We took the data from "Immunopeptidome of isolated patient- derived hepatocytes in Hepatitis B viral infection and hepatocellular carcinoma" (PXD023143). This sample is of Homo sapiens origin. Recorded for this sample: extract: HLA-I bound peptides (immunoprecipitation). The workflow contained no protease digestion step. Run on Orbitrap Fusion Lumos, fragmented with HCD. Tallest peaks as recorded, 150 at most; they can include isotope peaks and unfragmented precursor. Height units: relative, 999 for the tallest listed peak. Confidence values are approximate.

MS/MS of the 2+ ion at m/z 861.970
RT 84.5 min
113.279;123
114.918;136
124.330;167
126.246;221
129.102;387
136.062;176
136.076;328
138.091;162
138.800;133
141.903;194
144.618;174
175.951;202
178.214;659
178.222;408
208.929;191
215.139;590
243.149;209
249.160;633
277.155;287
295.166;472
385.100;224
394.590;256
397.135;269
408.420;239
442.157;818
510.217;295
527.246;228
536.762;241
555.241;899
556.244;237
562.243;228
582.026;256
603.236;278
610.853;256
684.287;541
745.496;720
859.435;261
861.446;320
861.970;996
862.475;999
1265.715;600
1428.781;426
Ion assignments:
295.17 y2
442.16 b4
555.24 b5
684.29 b6
1265.72 b11
1428.78 b12
277.16 y2-18
527.25 a5
861.97 precursor^2
136.08 imm Y
556.24 b5 M+1
862.48 precursor^2 M+1
Call: [-17.0265]-QTDNLELKKLVYLY
Certainty: 90%
Alternative assignments: none close
Modified residues: cyclisation to pyroglutamate on the N-terminus | Measured neutral mass: 1721.925 Da | Order not fixed by the main ion series: Q1-N4, L7-V11, L13-Y14